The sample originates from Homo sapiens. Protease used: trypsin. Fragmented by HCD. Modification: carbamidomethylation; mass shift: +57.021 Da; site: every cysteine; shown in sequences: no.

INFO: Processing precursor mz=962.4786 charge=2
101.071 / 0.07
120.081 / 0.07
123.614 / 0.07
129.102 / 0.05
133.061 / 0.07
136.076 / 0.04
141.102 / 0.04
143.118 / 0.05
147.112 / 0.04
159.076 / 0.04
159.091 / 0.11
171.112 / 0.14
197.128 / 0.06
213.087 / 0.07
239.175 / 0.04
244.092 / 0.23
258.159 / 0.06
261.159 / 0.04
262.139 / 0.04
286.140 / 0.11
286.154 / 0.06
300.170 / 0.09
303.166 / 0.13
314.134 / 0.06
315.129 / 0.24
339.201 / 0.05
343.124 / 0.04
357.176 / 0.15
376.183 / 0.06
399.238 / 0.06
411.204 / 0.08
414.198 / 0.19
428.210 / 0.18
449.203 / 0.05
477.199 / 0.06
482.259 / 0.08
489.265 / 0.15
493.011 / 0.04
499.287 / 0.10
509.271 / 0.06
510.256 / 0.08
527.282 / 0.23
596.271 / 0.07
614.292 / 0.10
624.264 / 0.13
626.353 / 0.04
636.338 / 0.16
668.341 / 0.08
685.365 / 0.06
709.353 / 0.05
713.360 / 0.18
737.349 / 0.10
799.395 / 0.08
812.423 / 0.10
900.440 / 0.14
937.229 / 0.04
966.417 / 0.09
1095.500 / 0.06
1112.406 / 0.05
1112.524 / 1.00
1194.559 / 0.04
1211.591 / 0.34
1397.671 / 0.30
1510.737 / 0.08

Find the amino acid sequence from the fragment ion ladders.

The precursor m/z of 962.4786 at charge 2+ translates to a neutral mass of 1922.943 Da.

y series read C-terminus first; origin at water plus a proton (19.018):
y1 147.112: +128.094 = K
y2 262.139: +115.027 = D
y3 376.183: +114.044 = N
y4 489.265: +113.082 = L/I
y5 636.338: +147.073 = F
y6 799.395: +163.057 = Y
y7 900.440: +101.045 = T
y9 1112.524: +212.084 = a gap that could be D + P
y10 1211.591: +99.067 = V
y11 1397.671: +186.080 = W
From the last y ion up to MH+: 526.28 = a gap that this step does not resolve

In the b series, reading runs from the N-terminus and begins at a proton (1.007):
b2 171.112: +170.105 = a gap that could be A + V, or G + L/I
b3 286.140: +115.028 = D
b4 414.198: +128.058 = Q
b5 527.282: +113.084 = L/I
b6 713.360: +186.078 = W
b7 812.423: +99.063 = V

What the steps support is <170.105>DQLWV<212.084>TYFLNDK; they leave the rest open. I and L are not distinguished.

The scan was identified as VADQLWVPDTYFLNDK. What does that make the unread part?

170.105 = VA (calculated 170.106)
212.084 = PD (calculated 212.080)
Its calculated mass is 1922.941 Da, and the precursor gives 1922.943.

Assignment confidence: firm
Fragment assignments: 147.112 y1, 262.139 y2, 376.183 y3, 489.265 y4, 636.338 y5, 799.395 y6, 900.440 y7, 1112.524 y9, 1211.591 y10, 1397.671 y11, 171.112 b2, 286.140 b3, 414.198 b4, 527.282 b5, 713.360 b6, 812.423 b7, 129.102 y1-H2O, 1095.500 y9-NH3, 1194.559 y10-NH3, 509.271 b5-H2O, 510.256 b5-NH3, 143.118 a2, 499.287 a5, 685.365 a6, 197.128 int. VP, 213.087 int. PD, 244.092 int. DQ, 258.159 int. WV-CO, 261.159 int. FL, 286.154 int. WV, 300.170 int. LW, 314.134 int. PDT, 315.129 int. ADQ, 357.176 int. DQL, 399.238 int. LWV, 428.210 int. ADQL, 477.199 int. PDTY, 624.264 int. PDTYF, 737.349 int. PDTYFL, 101.071 Imm-Q, 120.081 Imm-F, 136.076 Imm-Y, 159.091 Imm-W